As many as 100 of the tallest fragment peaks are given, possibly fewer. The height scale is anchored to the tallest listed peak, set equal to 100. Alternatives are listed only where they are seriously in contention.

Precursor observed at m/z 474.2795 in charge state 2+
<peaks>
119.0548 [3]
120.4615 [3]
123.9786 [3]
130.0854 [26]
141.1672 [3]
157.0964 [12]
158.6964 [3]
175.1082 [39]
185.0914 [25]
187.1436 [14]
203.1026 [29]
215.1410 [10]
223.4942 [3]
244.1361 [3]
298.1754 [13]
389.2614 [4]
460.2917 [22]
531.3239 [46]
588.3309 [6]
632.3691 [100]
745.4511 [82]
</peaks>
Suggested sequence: none found
Neutral mass: 946.544 Da

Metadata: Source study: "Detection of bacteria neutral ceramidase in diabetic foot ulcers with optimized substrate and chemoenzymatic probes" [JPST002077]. Sample organism: Pseudomonas aeruginosa PAO1. The sample: strain: PAO1. The protein sample was treated with trypsin for digestion.